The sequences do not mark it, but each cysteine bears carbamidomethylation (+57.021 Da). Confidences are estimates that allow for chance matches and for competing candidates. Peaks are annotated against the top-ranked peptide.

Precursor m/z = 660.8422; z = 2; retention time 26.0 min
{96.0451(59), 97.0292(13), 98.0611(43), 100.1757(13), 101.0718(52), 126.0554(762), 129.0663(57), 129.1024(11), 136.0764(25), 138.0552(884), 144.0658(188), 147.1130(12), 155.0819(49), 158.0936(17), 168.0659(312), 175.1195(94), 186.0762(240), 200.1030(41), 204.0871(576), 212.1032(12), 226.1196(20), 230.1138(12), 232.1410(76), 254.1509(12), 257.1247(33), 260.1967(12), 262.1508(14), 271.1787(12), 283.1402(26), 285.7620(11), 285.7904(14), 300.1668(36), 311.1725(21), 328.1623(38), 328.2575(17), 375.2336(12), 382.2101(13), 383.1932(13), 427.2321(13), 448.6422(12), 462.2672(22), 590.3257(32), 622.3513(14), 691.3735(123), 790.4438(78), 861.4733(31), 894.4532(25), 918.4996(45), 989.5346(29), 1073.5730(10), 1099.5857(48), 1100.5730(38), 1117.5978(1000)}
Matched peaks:
y1+ 175.1195
y2+ 262.1508
y3+ 375.2336
y4+ 462.2672
y5+ 590.3257
y6+ 691.3735
y7+ 790.4438
y8+ 861.4733
y9+ 918.4996
y10+ 989.5346
b2+ 129.0663
b3+ 200.1030
b4+ 257.1247
b5+ 328.1623
b6+ 427.2321
y1-NH3+ 158.0936
a2+ 101.0718
a5+ 300.1668
oxonium HexNAc fragment 138.0552
oxonium HexNAc fragment 144.0658
oxonium HexNAc-2H2O 168.0659
oxonium HexNAc-H2O 186.0762
oxonium HexNAc 204.0871
Y0+ 1117.5978
int TQ-H2O 212.1032
int TQ 230.1138
Best hit: GAAGAVTQSLSR, carrying O-linked sugar of composition HexNAc1 (+203.079 Da) at an undetermined site
Estimated confidence: fairly confident, 90%
Precursor neutral mass: 1319.670 Da

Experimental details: Species sampled: Homo sapiens. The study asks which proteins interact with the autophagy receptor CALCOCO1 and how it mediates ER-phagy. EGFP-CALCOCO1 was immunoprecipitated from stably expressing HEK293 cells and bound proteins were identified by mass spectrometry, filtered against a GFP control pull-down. Experimental condition: strain: Flp-In T-REx HEK293; material: cell lysate; genotype: stable expression of EGFP-CALCOCO1; treatment: bait: EGFP-CALCOCO1; extract: GFP immunoprecipitate. The proteins were cleaved with trypsin. Precursors were fragmented using HCD; instrument: Q Exactive.